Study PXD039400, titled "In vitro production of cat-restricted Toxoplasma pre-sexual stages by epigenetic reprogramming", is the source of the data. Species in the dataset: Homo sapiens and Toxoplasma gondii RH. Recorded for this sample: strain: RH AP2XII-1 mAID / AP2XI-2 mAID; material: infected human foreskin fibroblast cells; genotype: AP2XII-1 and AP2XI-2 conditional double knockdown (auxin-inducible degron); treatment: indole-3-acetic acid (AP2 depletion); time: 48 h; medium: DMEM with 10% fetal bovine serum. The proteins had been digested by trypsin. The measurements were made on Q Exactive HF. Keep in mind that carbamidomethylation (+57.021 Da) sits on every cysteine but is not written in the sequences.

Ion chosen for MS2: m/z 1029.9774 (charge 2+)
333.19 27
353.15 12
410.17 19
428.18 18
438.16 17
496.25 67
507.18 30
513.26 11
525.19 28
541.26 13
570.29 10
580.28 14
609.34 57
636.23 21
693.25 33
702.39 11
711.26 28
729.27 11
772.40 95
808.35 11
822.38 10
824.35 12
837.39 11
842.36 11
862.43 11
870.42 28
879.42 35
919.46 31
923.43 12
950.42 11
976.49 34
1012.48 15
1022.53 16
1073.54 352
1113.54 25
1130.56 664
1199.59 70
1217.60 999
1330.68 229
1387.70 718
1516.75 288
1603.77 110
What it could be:
* EDGPGSEGLSGPGFYLYTGR (confidence 0.99)
Molecular formula: C91H131N23O32
Monoisotopic mass: 2057.9330 Da
Share of listed intensity explained: 93%
Bonds covered: 13 of 19
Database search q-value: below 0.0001
Precursor neutral mass: 2057.940 Da
Stretches of unproven order: E1-G3, P4-G5, G13-F14, T18-R20
Assignments:
333.19,y(3)+
428.18,internal PGSEG
438.16,b(5)-H2O+
496.25,y(4)+
525.19,b(6)-H2O+
541.26,internal PGSEGL
609.34,y(5)+
711.26,b(8)-H2O+
729.27,b(8)+
772.40,y(6)+
824.35,b(9)-H2O+
842.36,b(9)+
870.42,y(17)-H2O++
879.42,y(17)++
976.49,y(8)+
1073.54,y(9)+
1113.54,y(10)-NH3+
1130.56,y(10)+
1199.59,y(11)-H2O+
1217.60,y(11)+
1330.68,y(12)+
1387.70,y(13)+
1516.75,y(14)+
1603.77,y(15)+